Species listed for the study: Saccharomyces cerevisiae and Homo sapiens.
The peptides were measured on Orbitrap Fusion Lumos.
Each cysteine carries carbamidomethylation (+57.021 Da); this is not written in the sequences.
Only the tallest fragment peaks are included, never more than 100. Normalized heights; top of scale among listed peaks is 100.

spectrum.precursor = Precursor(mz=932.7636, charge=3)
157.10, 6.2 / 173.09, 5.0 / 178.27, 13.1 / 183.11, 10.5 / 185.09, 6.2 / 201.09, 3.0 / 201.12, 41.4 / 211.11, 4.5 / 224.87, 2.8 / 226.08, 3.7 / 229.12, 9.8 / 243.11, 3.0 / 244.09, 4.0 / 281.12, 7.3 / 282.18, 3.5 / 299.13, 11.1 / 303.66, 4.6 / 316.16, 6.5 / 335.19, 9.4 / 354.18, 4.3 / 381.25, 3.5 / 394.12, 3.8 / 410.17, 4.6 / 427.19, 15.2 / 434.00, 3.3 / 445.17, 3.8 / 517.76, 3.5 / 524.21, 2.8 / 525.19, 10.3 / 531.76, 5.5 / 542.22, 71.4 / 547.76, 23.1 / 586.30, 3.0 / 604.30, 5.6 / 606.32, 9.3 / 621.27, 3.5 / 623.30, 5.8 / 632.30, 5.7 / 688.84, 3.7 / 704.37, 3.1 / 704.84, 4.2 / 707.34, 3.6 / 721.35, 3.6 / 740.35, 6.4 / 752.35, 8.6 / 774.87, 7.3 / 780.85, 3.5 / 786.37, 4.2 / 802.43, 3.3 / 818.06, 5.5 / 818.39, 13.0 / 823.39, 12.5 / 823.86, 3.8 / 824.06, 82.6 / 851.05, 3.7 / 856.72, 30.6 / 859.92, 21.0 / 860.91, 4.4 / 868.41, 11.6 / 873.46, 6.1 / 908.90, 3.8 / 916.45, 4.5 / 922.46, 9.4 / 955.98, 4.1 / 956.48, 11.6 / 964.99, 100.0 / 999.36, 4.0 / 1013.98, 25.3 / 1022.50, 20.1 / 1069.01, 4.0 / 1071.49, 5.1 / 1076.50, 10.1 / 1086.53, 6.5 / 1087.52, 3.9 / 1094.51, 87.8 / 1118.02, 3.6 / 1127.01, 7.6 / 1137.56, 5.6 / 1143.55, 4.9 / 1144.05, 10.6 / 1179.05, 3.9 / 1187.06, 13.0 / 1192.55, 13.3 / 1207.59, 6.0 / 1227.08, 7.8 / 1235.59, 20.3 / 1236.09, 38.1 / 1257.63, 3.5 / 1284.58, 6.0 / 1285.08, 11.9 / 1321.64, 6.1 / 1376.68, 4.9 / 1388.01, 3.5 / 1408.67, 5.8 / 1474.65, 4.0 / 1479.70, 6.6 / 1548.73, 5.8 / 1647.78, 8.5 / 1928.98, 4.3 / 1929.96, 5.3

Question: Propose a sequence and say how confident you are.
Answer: EVPSNQDPLAVS(ph)ASNLPEFDRDSTK [0.99]

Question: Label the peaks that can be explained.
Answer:
335.19  y3 +STK
606.32  y5 +RD
303.66  y5^2
721.35  y6 +D
868.41  y7 +F
1094.51  y9 +PE
547.76  y9^2
1207.59  y10 +L
604.30  y10^2
1321.64  y11 +N
1408.67  y12 +S
704.84  y12^2
1479.70  y13 +A
740.35  y13^2
823.86  y14^2 +S(ph)
908.90  y16^2 +AV
1013.98  y18^2 +PL
1071.49  y19^2 +D
1284.58  y23^2
856.72  y23^3
229.12  b2 +EV
1076.50  y9-18
1548.73  y14-98
774.87  y14-98^2
1647.78  y15-98
859.92  y16-98^2
1928.98  y18-98
964.99  y18-98^2
1022.50  y19-98^2
1086.53  y20-98^2
1127.01  y20-17^2
1143.55  y21-98^2
1187.06  y22-98^2
1235.59  y23-98^2
211.11  b2-18
201.12  a2
157.10  int PS-28
185.09  int PS
243.11  int NQ
244.09  int QD
281.12  int PSN-18
282.18  int PLA
299.13  int PSN
381.25  int PLAV
427.19  int PSNQ
445.17  int SNQD
542.22  int PSNQD
1144.05  y21-98^2 isotope
1236.09  y23-98^2 isotope
1285.08  y23^2 isotope
1929.96  y18-98 isotope